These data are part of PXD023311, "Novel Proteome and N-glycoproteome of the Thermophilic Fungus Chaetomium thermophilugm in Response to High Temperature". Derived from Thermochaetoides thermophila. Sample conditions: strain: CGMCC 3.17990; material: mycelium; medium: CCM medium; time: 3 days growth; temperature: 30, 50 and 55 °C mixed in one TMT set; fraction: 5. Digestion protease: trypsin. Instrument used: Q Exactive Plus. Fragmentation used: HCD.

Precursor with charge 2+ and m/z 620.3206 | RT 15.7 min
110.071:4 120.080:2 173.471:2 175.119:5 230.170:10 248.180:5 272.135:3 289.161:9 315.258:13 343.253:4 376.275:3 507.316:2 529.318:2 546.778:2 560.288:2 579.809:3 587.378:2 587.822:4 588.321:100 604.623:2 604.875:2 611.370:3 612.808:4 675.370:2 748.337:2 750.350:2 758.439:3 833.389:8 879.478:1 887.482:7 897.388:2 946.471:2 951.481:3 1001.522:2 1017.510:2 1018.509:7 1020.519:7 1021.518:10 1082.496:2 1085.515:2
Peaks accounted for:
mz,ion
120.080,imm. F
175.119,y1
230.170,cleaved tag
272.135,y2-NH3
289.161,y2
315.258,a1
343.253,b1
588.321,prec-CH4SO(2+)
611.370,b4-CH4SO
675.370,b4
750.350,y6
758.439,b5-CH4SO
833.389,y7-CH4SO
887.482,b6-CH4SO
897.388,y7
951.481,b6
1001.522,b7-CH4SO
Plausible peptides:
#1 (tmt)-IM(ox)ANFENR (0.99)
Chemical formula: C50[13C]4H87N14[15N]O16S
Precursor mass error: -1.1 ppm
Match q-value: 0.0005
Protein match: Peroxisomal hydratase-dehydrogenase-epimerase (CTHT_0039010, G0S3V4)
Taxon: Chaetomium thermophilum
Residues whose order the peaks leave open: A3-N4, F5-E6